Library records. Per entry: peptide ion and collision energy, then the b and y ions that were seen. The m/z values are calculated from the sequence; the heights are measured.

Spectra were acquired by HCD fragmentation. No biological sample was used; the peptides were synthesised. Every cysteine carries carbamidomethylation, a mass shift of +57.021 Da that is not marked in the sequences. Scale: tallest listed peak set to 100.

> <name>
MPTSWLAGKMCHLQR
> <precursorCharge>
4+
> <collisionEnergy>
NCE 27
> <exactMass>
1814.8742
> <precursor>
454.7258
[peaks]
(562.285, 100) <y14+++>
(550.776, 90) <y9++>
(743.874, 48) <y12++>
(515.258, 45) <y8++>
(607.318, 43) <y10++>
(794.398, 37) <y13++>
(700.358, 22) <y11++>
(844.392, 16) <y6+>
(844.402, 16) <b8+>
(529.934, 11) <y13+++>
(713.351, 10) <y5+>
(416.262, 10) <y3+>
(367.520, 10) <y9+++>
(553.320, 9) <y4+>
(303.178, 8) <y2+>
(422.699, 8) <y6++>
(175.119, 7) <y1+>
(486.747, 6) <y7++>
(486.752, 6) <b9++>
(496.252, 6) <y12+++>
(467.241, 5) <y11+++>
(603.260, 5) <b5+>
(1029.508, 5) <y8+>
(1100.545, 4) <y9+>
(405.215, 3) <y10+++>
(343.841, 3) <y8+++>
(277.164, 2) <y4++>
(716.344, 2) <b6+>
(229.101, 1) <b2+>
(330.148, 1) <b3+>
(417.180, 1) <b4+>
(972.487, 1) <y7+>
(972.497, 1) <b9+>

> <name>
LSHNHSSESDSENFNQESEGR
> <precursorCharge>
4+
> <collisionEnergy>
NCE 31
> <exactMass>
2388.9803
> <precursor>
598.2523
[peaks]
(448.215, 100) <y4+>
(712.787, 96) <b13++>
(577.258, 65) <y5+>
(705.316, 49) <y6+>
(655.766, 48) <b12++>
(591.245, 40) <b11++>
(547.729, 35) <b10++>
(819.359, 34) <y7+>
(786.321, 33) <b14++>
(589.284, 24) <b5+>
(232.140, 21) <y2+>
(361.183, 15) <y3+>
(676.316, 10) <b6+>
(1094.450, 9) <b10+>
(175.119, 8) <y1+>
(353.162, 7) <y6++>
(446.699, 5) <b8++>

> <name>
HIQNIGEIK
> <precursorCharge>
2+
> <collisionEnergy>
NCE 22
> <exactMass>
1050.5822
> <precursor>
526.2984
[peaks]
(801.446, 100) <y7+>
(251.150, 84) <b2+>
(792.400, 67) <b7+>
(260.197, 58) <y2+>
(914.531, 28) <y8+>
(905.484, 24) <b8+>
(147.113, 23) <y1+>
(606.336, 12) <b5+>
(673.388, 10) <y6+>
(446.261, 8) <y4+>
(457.769, 8) <y8++>
(379.209, 5) <b3+>
(559.345, 3) <y5+>
(663.357, 3) <b6+>
(396.704, 3) <b7++>
(493.252, 2) <b4+>
(332.182, 2) <b6++>

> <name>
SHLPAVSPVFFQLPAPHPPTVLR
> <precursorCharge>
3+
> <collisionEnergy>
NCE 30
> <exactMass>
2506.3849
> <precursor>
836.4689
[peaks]
(225.098, 100) <b2+>
(338.182, 99) <b3+>
(1085.612, 95) <y20++>
(1084.626, 66) <y10+>
(682.425, 41) <y6+>
(175.119, 17) <y1+>
(952.033, 16) <y17++>
(916.536, 14) <y8+>
(908.517, 14) <y16++>
(1197.710, 11) <y11+>
(542.817, 11) <y10++>
(888.494, 5) <b9+>
(1035.562, 4) <b10+>
(1001.567, 4) <y18++>
(1619.906, 4) <y14+>
(987.573, 3) <y9+>
(736.922, 3) <y13++>
(1472.837, 3) <y13+>
(591.819, 2) <b11++>

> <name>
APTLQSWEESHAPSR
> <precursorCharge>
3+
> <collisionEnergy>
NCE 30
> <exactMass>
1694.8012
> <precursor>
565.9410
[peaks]
(764.363, 100) <y13++>
(593.268, 94) <y10++>
(169.097, 80) <b2+>
(713.839, 66) <y12++>
(175.119, 56) <y1+>
(657.297, 52) <y11++>
(359.204, 52) <y3+>
(430.241, 44) <y4+>
(270.145, 38) <b3+>
(567.300, 27) <y5+>
(327.670, 26) <y6++>
(783.374, 23) <y7+>
(284.154, 22) <y5++>
(549.752, 22) <y9++>
(717.836, 19) <b13++>
(456.712, 17) <y8++>
(1185.528, 13) <y10+>
(633.791, 12) <b11++>
(383.229, 12) <b4+>

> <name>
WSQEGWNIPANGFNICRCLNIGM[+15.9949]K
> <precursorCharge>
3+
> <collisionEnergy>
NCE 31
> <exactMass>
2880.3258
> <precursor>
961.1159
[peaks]
(940.950, 100) <y16++>
(351.170, 36) <y3+>
(1054.514, 16) <y18++>
(997.492, 15) <y17++>
(464.254, 14) <y4+>
(1176.064, 11) <y20++>
(578.297, 10) <y5+>
(402.177, 10) <b3+>
(147.113, 10) <y1+>
(274.119, 10) <b2+>
(294.148, 8) <y2+>
(531.220, 7) <b4+>
(588.241, 7) <b5+>
(1147.553, 7) <y19++>
(1880.893, 6) <y16+>
(892.424, 6) <y15++>
(1167.543, 6) <y9+>
(799.884, 5) <y13++>
(1001.448, 5) <b8+>
(1280.627, 5) <y10+>
(774.321, 5) <b6+>
(1240.585, 5) <y21++>
(1304.615, 4) <y22++>
(1598.760, 4) <y13+>
(856.905, 4) <y14++>